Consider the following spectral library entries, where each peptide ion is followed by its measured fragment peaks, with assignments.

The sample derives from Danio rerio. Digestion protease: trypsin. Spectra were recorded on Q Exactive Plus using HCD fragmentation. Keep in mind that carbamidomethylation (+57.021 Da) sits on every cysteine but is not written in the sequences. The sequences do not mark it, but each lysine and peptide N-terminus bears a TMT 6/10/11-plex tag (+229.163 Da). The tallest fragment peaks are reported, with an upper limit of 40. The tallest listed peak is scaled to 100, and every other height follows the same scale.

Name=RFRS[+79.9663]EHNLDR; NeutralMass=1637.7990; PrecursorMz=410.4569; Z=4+
m/z (Th), Intensity, ion
110.071, 52, immonium H
112.087, 11, immonium R-NH3
175.118, 64, y1
253.492, 10, 
287.174, 7, 
290.145, 17, y2
296.506, 7, 
324.212, 8, 
327.184, 23, 
332.860, 27, 
336.515, 7, 
338.864, 11, 
342.191, 15, 
356.874, 10, 
365.518, 13, 
374.530, 8, 
375.457, 7, 
376.275, 17, 
377.450, 25, 
377.700, 16, 
379.733, 14, b4-H3PO4 2+
380.206, 11, 
381.458, 8, 
381.705, 38, 
381.955, 48, 
385.961, 100, p-H3PO4 4+
386.212, 92, p-H3PO4 4+ isotope
390.464, 47, 
390.715, 26, 
399.209, 14, 
402.162, 8, 
403.229, 23, y3
406.450, 8, 
435.741, 12, 
444.255, 10, b5-H3PO4 2+
456.243, 7, 
462.246, 9, 
498.785, 7, 
500.246, 10, y4-NH3
517.271, 30, y4
Probability correct: 99%

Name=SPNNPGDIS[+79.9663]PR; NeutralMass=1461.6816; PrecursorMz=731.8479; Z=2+
m/z (Th), Intensity, ion
110.071, 5, 
175.118, 6, y1
230.169, 8, intact tag
248.180, 2, 
255.144, 1, y2-NH3
272.170, 21, y2
289.206, 4, a1
317.201, 11, b1
326.144, 1, int PNN
341.193, 1, y3-H3PO4
363.692, 1, 
454.275, 19, y4-H3PO4
458.279, 2, 
528.295, 1, b3
589.318, 3, 
614.343, 1, a4
642.337, 6, b4
673.850, 4, 
674.347, 5, 
682.356, 5, 
682.856, 100, p-H3PO4 2+
691.862, 6, 
723.375, 3, y7-H3PO4
796.412, 1, b6
837.413, 1, y8-H3PO4
894.411, 1, b7-NH3
911.437, 13, b7
1024.525, 1, b8
1048.512, 8, y10-H3PO4
1076.525, 1, 
1093.543, 8, b9-H3PO4
1135.544, 2, 
1207.583, 3, 
1209.589, 4, 
Probability correct: 99%

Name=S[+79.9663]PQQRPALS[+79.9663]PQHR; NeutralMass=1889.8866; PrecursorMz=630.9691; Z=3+
m/z (Th), Intensity, ion
110.071, 14, immonium H
112.087, 7, immonium R-NH3
175.118, 29, y1
176.159, 9, 
230.169, 11, intact tag
248.180, 8, 
299.191, 20, 
312.177, 8, y2
397.167, 27, b1
404.734, 5, b5-H3PO4 2+
413.739, 6, 
453.722, 9, b5 2+
537.288, 44, y4
559.645, 9, 
565.316, 5, 
565.650, 68, 
571.318, 6, 
571.653, 91, 
577.658, 19, 
579.830, 11, 
581.832, 5, 
582.372, 4, 
588.836, 16, 
592.305, 15, 
597.976, 6, 
598.308, 100, p-H3PO4 3+
604.311, 54, 
607.330, 7, int PQQRP
607.582, 10, 
622.278, 5, b3
624.964, 4, p-H2O 3+
628.819, 21, b9-H3PO4 2+
698.878, 29, y12-H3PO4 2+
707.883, 7, 
760.392, 7, 
769.404, 6, 
769.910, 9, 
778.414, 5, 
860.469, 5, 
887.481, 13, y8-H3PO4
Probability correct: 99%

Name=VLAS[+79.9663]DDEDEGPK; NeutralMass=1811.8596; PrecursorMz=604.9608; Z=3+
m/z (Th), Intensity, ion
102.055, 39, immonium E
185.055, 8, 
217.082, 12, int DE-CO
227.066, 8, int DE-H2O
230.170, 29, intact tag
237.167, 73, y2 2+
238.118, 17, 
245.076, 35, int DE
265.678, 12, y3 2+
301.243, 11, a1
313.215, 10, 
329.238, 36, b1
335.209, 8, 
349.207, 14, 
367.270, 7, 
371.119, 7, 
376.275, 69, y1
406.720, 38, 
442.322, 53, b2
473.327, 100, y2
513.359, 11, b3
519.750, 7, 
528.755, 10, 
530.349, 88, y3
539.337, 13, 
574.855, 7, 
575.356, 11, 
610.875, 18, 
641.380, 10, y4-H2O
645.891, 9, 
646.393, 29, 
659.391, 16, y4
681.911, 7, 
697.406, 30, b5-H3PO4
730.437, 16, 
774.416, 11, y5
812.433, 51, b6-H3PO4
910.409, 7, b6
941.476, 22, b7-H3PO4
1056.503, 25, b8-H3PO4
Probability correct: 99%